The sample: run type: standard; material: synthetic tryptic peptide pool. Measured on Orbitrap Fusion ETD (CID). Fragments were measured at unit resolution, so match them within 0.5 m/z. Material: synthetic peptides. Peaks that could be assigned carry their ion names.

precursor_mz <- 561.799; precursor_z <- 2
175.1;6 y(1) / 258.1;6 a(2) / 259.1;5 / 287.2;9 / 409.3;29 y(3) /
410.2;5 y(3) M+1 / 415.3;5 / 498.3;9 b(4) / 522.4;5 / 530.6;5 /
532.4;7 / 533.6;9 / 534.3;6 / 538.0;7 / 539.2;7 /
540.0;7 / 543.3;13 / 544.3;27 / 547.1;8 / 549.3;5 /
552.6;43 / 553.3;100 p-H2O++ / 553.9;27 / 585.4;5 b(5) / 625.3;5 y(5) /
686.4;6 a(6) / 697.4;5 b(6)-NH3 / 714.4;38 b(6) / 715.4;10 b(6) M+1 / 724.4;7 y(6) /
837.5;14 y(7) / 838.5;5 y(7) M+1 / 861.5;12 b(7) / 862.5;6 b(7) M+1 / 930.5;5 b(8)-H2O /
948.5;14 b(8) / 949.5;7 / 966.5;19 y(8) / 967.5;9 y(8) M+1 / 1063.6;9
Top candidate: RELVSEFSR
Certainty: high, 99%
Lower-ranked matches: none found
PTMs: none
Bond coverage: 8 of 8
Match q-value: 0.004
Observed mass: 1121.583 Da
Stretches of unproven order: none